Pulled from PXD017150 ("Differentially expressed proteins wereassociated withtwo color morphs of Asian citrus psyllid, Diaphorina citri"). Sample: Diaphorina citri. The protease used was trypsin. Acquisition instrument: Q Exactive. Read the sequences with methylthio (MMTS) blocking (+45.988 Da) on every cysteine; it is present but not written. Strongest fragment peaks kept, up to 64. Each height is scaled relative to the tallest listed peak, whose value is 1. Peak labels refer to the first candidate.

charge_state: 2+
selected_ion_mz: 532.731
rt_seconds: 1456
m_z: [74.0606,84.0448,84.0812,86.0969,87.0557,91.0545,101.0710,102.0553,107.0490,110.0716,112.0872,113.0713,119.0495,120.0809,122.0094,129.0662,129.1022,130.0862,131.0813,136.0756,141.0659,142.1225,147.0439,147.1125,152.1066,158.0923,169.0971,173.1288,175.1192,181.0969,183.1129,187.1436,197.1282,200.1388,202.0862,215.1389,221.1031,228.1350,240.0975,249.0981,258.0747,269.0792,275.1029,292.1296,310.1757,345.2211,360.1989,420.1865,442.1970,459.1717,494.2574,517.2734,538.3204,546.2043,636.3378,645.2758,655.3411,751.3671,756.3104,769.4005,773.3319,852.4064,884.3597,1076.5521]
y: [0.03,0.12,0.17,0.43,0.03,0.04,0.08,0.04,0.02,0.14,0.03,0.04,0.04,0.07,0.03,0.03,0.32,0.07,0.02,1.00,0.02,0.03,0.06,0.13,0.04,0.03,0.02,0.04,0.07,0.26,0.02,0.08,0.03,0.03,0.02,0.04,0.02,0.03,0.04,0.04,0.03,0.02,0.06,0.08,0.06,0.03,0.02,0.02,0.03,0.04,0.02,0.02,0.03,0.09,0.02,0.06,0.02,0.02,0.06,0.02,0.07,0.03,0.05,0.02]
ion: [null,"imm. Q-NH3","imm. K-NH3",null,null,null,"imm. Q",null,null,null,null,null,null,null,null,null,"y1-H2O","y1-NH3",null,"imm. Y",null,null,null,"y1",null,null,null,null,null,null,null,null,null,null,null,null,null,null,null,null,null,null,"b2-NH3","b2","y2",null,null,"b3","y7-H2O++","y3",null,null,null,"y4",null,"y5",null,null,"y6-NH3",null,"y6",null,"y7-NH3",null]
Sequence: YQQVSCYK (prob. 0.99)
Molecular formula: C46H69N11O14S2; Cleavages seen: 6 of 7; Protein match: CCHC-type zinc finger protein CG3800-like (LOC103507215, A0A1S3CYV4); Position in protein: 105-112; Measured neutral mass: 1063.447 Da; Order taken from the database: Y1-Q2